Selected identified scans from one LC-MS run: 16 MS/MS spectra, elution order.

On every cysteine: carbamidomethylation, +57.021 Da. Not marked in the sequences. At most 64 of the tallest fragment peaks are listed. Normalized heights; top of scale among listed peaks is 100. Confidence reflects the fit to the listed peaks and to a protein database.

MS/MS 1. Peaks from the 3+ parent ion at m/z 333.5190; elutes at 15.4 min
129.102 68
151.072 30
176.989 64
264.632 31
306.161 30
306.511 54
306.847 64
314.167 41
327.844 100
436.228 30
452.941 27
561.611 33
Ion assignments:
ion	m/z
parent-NH3+++	327.84
y5++	314.17
y4++	264.63
Proposed peptide: KAATVHLMQ, fairly high, 90%
Modified residues: none; Precursor mass error: -2.7 ppm; Measured neutral mass: 997.535 Da

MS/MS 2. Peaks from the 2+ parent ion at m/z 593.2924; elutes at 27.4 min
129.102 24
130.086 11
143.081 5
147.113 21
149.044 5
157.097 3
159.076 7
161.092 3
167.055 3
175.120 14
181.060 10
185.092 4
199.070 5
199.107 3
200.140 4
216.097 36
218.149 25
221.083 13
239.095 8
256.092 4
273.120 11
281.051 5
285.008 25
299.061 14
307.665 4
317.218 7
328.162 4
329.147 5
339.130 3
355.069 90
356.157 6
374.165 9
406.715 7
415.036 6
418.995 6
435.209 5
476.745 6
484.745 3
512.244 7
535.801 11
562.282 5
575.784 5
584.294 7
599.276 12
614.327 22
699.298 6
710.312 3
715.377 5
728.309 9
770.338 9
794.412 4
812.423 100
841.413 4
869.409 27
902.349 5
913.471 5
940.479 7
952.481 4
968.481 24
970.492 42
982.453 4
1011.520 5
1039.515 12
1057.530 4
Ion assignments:
ion	m/z
y7	812.42
y9	970.49
b2	216.10
y5	614.33
y1	175.12
b3	273.12
b4	374.17
parent-H2O++	584.29
y7++	406.72
y9-H2O++	476.75
b4-H2O	356.16
y8	913.47
y6	715.38
b2-NH3	199.07
y5++	307.67
y9-H2O	952.48
y7-H2O	794.41
b3-NH3	256.09
Proposed peptide: SQGTPTPVQDR, high, 99%
Modified residues: none; Precursor mass error: -7.0 ppm; Measured neutral mass: 1184.570 Da

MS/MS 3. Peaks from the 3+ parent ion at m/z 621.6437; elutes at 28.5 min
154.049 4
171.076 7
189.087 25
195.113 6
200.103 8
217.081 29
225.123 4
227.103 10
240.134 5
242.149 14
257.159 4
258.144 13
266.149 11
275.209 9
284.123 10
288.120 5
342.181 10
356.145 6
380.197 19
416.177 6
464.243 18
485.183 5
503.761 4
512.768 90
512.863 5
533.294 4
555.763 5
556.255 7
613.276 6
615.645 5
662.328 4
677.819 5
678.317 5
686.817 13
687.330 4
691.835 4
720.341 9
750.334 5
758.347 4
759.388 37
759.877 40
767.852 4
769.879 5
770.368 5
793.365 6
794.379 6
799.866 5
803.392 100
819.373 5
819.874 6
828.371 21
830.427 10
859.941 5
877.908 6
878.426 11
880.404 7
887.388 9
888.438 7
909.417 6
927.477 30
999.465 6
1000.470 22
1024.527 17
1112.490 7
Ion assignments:
ion	m/z
y15++	803.39
y14++	759.88
b3	258.14
y8	880.40
y17++	888.44
y15-H2O++	794.38
y7	793.37
b3-H2O	240.13
parent-H2O+++	615.65
y16++	859.94
b14++	687.33
y2-H2O	257.16
Proposed peptide: SGLSGTRPQVSSESSQQK, fairly high, 90%
Modified residues: none; Precursor mass error: -2.0 ppm; Measured neutral mass: 1861.909 Da

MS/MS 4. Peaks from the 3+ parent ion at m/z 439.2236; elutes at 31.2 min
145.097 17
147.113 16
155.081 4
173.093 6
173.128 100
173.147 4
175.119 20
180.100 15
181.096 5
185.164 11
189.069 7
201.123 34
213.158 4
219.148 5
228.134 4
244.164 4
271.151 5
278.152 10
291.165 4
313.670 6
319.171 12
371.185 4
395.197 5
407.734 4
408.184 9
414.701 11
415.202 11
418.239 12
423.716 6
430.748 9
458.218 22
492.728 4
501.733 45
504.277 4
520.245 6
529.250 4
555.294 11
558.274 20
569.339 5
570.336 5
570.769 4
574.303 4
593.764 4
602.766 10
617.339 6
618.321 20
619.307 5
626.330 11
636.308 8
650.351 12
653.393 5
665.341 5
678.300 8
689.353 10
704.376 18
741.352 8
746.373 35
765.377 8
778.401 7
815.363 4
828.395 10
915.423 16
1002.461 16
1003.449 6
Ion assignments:
ion	m/z
a2	173.13
y10++	501.73
b2	201.12
y9++	458.22
y11++	558.27
y1	175.12
y10	1002.46
y9	915.42
y3	319.17
y4	418.24
y5	555.29
y6	626.33
y8++ 13C	415.20
int. VI-CO	185.16
y8++	414.70
y8	828.40
y5++	278.15
y7	741.35
y6++	313.67
y7++	371.19
int. VI	213.16
y10-H2O++	492.73
Proposed peptide: TVISSSDAHVGSR, high, 99%
Modified residues: none; Precursor mass error: -2.9 ppm; Measured neutral mass: 1314.649 Da

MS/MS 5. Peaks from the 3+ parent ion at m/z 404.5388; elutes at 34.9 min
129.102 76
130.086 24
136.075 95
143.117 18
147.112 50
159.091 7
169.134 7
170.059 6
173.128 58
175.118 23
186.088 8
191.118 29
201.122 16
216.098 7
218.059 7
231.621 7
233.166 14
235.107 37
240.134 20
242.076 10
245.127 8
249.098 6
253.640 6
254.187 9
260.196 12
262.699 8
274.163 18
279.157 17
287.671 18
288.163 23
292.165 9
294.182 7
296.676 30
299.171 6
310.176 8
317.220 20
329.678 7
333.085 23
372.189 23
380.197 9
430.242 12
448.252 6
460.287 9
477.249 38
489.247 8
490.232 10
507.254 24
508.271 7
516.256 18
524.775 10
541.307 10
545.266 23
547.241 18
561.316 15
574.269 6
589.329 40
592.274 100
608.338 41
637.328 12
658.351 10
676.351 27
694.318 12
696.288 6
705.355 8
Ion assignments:
ion	m/z
y5	592.27
imm Y	136.08
y1-H2O	129.10
y1	147.11
y4	477.25
y1-NH3	130.09
b4	507.25
int. DCG	333.09
y3	317.22
y9-NH3++	516.26
y2	260.20
y9++	524.78
b4-NH3	490.23
b2	292.17
b4-H2O	489.25
b4-H2O++	245.13
y6	705.36
y5-H2O	574.27
Proposed peptide: YKNTLDCGLK, high, 99%
Modified residues: only the fixed ones; Precursor mass error: -5.8 ppm; Measured neutral mass: 1210.595 Da

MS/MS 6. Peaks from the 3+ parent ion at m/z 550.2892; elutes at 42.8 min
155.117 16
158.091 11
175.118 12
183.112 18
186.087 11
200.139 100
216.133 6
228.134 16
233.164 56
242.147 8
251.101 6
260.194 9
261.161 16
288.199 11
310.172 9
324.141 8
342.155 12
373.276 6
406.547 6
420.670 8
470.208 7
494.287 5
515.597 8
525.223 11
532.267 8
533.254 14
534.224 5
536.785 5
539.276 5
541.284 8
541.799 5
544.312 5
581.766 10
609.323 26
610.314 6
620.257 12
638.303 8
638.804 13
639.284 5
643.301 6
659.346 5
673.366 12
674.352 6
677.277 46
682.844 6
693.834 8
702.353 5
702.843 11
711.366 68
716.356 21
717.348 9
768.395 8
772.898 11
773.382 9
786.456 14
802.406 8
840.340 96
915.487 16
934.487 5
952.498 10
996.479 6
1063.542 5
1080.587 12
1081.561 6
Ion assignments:
ion	m/z
a2	200.14
y12++	711.37
y10++	609.32
b2	228.13
b11++	638.80
int. GFH	342.16
y9	1080.59
y12-NH3++	702.84
y2	260.19
y11++	682.84
y11-NH3++	674.35
y3	373.28
y12-H2O++	702.35
y9-NH3	1063.54
Proposed peptide: NIGFHQEQGHQLLK, fairly high, 90%
Modified residues: none; Precursor mass error: -1.4 ppm; Measured neutral mass: 1647.846 Da

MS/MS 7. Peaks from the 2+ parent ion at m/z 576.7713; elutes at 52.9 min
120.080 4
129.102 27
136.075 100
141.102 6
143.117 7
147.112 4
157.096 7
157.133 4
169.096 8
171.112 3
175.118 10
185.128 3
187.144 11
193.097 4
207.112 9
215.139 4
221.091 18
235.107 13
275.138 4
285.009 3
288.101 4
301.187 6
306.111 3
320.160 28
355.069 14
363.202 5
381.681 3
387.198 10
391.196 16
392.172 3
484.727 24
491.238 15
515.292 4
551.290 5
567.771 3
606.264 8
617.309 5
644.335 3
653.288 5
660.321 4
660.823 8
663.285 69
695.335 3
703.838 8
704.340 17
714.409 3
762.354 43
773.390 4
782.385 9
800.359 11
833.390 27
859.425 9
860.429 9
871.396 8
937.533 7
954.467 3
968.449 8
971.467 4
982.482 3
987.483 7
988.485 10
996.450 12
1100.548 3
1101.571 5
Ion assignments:
ion	m/z
imm Y	136.08
y6	663.29
y7	762.35
b3	320.16
a2	129.10
y8	833.39
b4	391.20
y4	491.24
int. YA	235.11
y9	996.45
y1	175.12
int. YA-CO	207.11
y5	606.26
int. AV-CO	143.12
b2	157.10
a4	363.20
int. AV	171.11
y7++	381.68
y3	392.17
parent-H2O++	567.77
Proposed peptide: GVYAVGDVCGR, fairly high, 90%
Modified residues: only the fixed ones; Precursor mass error: -9.8 ppm; Measured neutral mass: 1151.528 Da
Further peaks fit a co-eluting peptide: YGVSSMIQSQEKPDR/3 at m/z 575.61, with b2 221.09, y3 387.20, y4 515.29, y5 644.34, y7 859.43, y8 987.48

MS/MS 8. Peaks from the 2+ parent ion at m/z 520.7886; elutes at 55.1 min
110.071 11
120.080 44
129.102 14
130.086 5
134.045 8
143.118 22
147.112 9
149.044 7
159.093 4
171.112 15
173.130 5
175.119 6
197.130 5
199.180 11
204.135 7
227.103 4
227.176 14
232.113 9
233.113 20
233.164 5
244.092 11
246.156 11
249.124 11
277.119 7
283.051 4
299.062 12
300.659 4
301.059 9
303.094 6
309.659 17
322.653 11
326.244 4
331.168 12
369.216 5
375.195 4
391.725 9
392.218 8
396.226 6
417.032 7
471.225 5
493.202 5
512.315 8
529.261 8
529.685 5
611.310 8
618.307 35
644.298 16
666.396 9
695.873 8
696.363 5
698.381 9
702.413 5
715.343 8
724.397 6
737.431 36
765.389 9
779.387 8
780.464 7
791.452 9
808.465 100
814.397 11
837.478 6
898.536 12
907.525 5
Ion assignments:
ion	m/z
y6	644.30
b2	227.18
y6++	322.65
a2	199.18
y2	246.16
y8	814.40
y7	715.34
y1	175.12
b3	326.24
Proposed peptide: LLVAPDADAR, fairly high, 90%
Modified residues: none; Precursor mass error: -3.4 ppm; Measured neutral mass: 1039.563 Da

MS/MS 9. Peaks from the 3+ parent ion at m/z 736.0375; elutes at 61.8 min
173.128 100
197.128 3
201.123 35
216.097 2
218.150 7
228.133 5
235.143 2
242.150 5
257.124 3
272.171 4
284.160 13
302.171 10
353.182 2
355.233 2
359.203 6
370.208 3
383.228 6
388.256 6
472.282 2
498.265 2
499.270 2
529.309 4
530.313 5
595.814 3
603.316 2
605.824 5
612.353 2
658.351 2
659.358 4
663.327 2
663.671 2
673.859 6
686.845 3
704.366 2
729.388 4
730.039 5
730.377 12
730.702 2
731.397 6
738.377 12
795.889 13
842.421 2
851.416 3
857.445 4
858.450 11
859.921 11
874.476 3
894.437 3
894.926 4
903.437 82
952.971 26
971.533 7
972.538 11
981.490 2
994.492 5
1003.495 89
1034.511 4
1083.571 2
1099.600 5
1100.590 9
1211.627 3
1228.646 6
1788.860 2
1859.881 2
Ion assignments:
ion	m/z
a2	173.13
y19++	1003.50
y17++	903.44
b2	201.12
y18++	952.97
b3-H2O	284.16
y15++	795.89
parent-H2O+++ 13C	730.38
y14++	738.38
y16++	859.92
b3	302.17
y2	218.15
b4-H2O	383.23
y13++	673.86
y4	388.26
parent-H2O+++	730.04
y19-H2O++	994.49
int. GLA	242.15
y17-NH3++	894.93
y10	1034.51
y11++	595.81
y16-NH3++	851.42
y17-H2O++	894.44
int. SQ	216.10
Proposed peptide: TVTVSQDEGVRPSTTMEGLAK, high, 99%
Modified residues: none; Precursor mass error: -1.8 ppm; Measured neutral mass: 2205.091 Da

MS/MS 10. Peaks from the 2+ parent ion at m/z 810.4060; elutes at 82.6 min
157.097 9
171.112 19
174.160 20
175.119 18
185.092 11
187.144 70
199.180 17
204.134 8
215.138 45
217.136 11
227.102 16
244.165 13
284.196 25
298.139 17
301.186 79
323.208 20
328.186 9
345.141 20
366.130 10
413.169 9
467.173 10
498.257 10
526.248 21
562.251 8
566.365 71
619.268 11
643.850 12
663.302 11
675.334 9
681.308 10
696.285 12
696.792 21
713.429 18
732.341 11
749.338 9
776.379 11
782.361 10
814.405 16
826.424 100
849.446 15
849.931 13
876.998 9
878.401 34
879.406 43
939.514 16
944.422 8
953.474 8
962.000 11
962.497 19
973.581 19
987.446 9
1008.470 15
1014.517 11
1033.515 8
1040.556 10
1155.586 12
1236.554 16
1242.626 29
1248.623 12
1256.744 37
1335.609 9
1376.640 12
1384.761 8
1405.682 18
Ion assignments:
ion	m/z
y8	826.42
y3	301.19
a2	187.14
b2	215.14
y12	1242.63
int. PEDAL	526.25
y13	1405.68
y9	939.51
y11	1155.59
b6-H2O	663.30
b7-H2O	776.38
b6	681.31
y10	1040.56
int. YSD	366.13
int. YSDT	467.17
int. PEDA	413.17
b5-H2O	562.25
y2	204.13
Proposed peptide: TLYSDTIPEDALPGK, high, 99%
Modified residues: none; Precursor mass error: -7.1 ppm; Measured neutral mass: 1618.797 Da

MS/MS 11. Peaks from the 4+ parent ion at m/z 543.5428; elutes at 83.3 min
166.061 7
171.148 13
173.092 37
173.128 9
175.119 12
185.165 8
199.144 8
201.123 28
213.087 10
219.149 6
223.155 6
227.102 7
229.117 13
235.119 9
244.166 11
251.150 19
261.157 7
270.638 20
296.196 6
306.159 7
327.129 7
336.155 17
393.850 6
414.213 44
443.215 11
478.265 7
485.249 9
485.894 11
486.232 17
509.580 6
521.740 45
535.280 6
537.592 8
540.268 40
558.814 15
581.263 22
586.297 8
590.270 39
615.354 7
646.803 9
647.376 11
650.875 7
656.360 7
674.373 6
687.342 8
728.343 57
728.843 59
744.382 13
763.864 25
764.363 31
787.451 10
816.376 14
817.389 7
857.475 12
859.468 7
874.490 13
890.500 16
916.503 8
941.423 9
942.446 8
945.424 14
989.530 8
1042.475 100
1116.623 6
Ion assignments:
ion	m/z
y9++	558.81
y1	175.12
y6	787.45
y7	916.50
b8	942.45
y5-H2O	656.36
y11++	650.88
y10++	615.35
y5	674.37
y9	1116.62
Proposed peptide: EKQQEVEAISLELEELKR, fairly high, 90%
Modified residues: none; Precursor mass error: -2.8 ppm; Measured neutral mass: 2170.142 Da

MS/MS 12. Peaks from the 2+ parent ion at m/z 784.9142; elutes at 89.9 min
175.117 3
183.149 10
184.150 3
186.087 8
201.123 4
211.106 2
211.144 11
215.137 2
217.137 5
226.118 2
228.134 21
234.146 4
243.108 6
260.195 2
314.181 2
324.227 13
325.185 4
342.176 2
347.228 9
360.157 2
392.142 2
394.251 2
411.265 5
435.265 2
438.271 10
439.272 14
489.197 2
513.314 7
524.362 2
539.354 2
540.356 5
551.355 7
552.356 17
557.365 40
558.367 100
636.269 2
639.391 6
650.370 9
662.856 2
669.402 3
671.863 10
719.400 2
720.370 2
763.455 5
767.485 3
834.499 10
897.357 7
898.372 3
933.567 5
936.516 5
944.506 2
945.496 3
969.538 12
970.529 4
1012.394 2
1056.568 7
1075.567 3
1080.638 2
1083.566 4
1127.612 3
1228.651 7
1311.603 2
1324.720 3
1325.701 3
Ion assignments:
ion	m/z
y4-NH3	439.27
y8	834.50
y6	650.37
y5	513.31
y9	933.57
a2	217.14
y7	763.46
y1	175.12
y12	1324.72
b3	360.16
y10	1080.64
y12++	662.86
y13++	719.40
b5	636.27
b4	489.20
Proposed peptide: MLDEFVALHGPALR, high, 99%
Modified residues: none; Precursor mass error: -2.7 ppm; Measured neutral mass: 1567.814 Da

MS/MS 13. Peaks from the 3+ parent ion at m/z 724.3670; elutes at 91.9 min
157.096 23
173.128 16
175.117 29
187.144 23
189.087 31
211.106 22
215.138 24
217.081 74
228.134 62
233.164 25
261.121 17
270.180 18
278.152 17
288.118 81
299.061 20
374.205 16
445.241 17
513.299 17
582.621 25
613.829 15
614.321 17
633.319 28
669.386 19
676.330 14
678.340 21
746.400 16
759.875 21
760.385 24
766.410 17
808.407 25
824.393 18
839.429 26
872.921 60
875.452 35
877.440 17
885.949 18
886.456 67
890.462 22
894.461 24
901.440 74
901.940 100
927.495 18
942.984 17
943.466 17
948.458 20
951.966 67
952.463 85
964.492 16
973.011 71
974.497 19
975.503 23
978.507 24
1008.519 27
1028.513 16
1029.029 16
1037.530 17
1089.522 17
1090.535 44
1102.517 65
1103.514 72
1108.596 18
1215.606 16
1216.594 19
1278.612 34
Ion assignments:
ion	m/z
b3	288.12
b2	217.08
y10 13C	1103.51
y10	1102.52
a2	189.09
y17++	885.95
b7	614.32
y17-NH3++	877.44
y11	1215.61
Proposed peptide: SEALGVGDVKLPLEMNAQGDK, fairly high, 90%
Modified residues: none; Precursor mass error: -6.8 ppm; Measured neutral mass: 2170.079 Da

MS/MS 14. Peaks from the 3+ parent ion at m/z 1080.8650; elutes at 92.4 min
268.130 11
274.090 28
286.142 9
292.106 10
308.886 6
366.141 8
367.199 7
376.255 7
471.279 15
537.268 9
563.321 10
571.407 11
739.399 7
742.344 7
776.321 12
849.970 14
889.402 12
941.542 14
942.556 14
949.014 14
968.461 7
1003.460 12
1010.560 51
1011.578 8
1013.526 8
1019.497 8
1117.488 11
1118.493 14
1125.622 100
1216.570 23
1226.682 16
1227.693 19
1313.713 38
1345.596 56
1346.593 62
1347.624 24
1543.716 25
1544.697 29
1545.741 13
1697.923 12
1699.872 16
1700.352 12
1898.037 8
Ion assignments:
ion	m/z
y11	1125.62
b13 13C	1346.59
b13	1345.60
y10-H2O	1010.56
y13	1313.71
b15	1543.72
b12	1216.57
y12 13C	1227.69
y12	1226.68
y9++	471.28
b11 13C	1118.49
y9	941.54
b9	1003.46
y17	1697.92
b8	889.40
b7	776.32
b11	1117.49
int. GVE-H2O	268.13
y5	571.41
y11++	563.32
int. GVE	286.14
Proposed peptide: RDTSNSDINGGVEPTPSTVSTPSPSADLLGLR, fairly high, 90%
Modified residues: none; Precursor mass error: -5.4 ppm; Measured neutral mass: 3239.573 Da

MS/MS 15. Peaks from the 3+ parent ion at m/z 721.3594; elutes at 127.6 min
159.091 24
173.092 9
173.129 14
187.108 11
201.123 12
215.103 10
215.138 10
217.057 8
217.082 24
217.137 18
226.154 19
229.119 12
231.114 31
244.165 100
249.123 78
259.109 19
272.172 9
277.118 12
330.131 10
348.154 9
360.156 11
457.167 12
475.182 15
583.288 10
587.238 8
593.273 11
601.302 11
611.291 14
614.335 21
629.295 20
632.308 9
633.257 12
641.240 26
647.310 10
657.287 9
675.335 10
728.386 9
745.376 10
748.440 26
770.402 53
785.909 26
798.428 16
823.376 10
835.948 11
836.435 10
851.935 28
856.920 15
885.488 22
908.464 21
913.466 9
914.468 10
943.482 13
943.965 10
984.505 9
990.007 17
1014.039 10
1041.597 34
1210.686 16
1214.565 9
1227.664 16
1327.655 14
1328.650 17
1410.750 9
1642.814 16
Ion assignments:
ion	m/z
y2	244.17
a2	249.12
y9	1041.60
y6	748.44
y13++	785.91
imm W	159.09
y7	885.49
y10++	614.34
y2-H2O	226.15
b2-H2O	259.11
y10	1227.66
b4-H2O	475.18
y16++	943.48
b2	277.12
b3-H2O	360.16
int. DVD	330.13
y12++	728.39
Proposed peptide: EFTDVDDLWGVHPFFIPK, fairly high, 90%
Modified residues: none; Precursor mass error: +2.0 ppm; Measured neutral mass: 2161.056 Da

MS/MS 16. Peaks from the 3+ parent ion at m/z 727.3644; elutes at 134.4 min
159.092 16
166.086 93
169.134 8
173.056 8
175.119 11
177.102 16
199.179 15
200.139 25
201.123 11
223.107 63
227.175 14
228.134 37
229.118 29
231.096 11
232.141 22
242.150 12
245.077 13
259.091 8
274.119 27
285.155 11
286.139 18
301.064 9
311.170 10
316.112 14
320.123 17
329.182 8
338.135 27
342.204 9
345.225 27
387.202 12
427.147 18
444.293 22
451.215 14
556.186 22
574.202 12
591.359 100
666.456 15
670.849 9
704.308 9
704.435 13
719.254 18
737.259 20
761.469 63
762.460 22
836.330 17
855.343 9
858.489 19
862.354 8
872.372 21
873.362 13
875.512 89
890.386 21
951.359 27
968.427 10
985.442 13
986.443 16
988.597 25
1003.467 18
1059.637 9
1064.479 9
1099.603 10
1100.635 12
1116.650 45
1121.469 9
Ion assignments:
ion	m/z
y5	591.36
y8	875.51
y7	761.47
y11	1116.65
int. LN	228.13
int. DI	229.12
y3	345.23
b8	951.36
y9	988.60
int. LN-CO	200.14
y2	232.14
b5-H2O	556.19
y4	444.29
b6	737.26
y8-NH3	858.49
int. DIG	286.14
b6-H2O	719.25
b4-H2O	427.15
b7	836.33
int. EAD	316.11
int. DE	245.08
int. IGA	242.15
b5	574.20
a2	231.10
y1	175.12
int. DI-CO	201.12
int. LNG	285.16
b10	1121.47
y10	1059.64
b2	259.09
Proposed peptide: EEADEYVDIGALNGIFVLGR, high, 99%
Modified residues: none; Precursor mass error: -3.8 ppm; Measured neutral mass: 2179.071 Da

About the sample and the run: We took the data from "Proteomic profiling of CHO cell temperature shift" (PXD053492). Sample organism: Cricetulus griseus. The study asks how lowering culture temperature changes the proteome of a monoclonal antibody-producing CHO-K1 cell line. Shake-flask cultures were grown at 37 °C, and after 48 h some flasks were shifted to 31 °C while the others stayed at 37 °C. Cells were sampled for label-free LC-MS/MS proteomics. Sample details: strain: CHO-K1 (monoclonal antibody producing); material: cells; medium: SFM-II; treatment: temperature shift to 31 °C. enzyme=trypsin. Instrument: Orbitrap Eclipse; fragmentation: HCD.